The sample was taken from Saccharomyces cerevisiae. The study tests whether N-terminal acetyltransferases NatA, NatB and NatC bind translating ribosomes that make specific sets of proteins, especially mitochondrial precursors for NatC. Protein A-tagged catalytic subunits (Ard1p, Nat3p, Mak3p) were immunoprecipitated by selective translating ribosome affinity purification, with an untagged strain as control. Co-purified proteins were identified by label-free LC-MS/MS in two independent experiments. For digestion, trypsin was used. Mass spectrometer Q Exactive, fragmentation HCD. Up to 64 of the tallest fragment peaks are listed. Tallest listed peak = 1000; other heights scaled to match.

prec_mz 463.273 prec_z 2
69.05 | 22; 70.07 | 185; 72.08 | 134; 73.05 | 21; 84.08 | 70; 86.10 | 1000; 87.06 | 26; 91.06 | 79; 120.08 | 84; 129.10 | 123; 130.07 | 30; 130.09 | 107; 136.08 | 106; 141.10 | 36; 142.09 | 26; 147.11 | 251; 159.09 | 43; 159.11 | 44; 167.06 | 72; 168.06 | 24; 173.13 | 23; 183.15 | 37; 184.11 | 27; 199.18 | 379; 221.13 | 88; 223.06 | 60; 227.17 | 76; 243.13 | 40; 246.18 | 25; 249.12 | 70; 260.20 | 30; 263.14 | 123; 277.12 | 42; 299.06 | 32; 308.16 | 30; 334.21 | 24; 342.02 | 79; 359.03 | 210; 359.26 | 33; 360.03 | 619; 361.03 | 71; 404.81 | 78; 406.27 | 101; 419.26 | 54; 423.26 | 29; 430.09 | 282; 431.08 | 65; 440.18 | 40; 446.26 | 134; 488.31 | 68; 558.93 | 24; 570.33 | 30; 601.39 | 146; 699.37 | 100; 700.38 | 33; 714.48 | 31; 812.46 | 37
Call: IIEFYLK
Match probability: 0.99
Mods: none
Calculated mass: 924.5321 Da
Explained intensity: 42%
Cleavages seen: 6 of 6
Organism: Saccharomyces cerevisiae
Measured neutral mass: 924.531 Da
Residues the ladder does not order: none
Fragment assignments: 147.11 -> y1 +K; 260.20 -> y2 +L; 423.26 -> y3 +Y; 570.33 -> y4 +F; 699.37 -> y5 +E; 812.46 -> y6 +I; 227.17 -> b2 +II; 129.10 -> y1-H2O; 130.09 -> y1-NH3; 199.18 -> a2; 440.18 -> internal EFY; 84.08 -> imm(K-NH3); 86.10 -> imm(L/I); 120.08 -> imm(F); 136.08 -> imm(Y)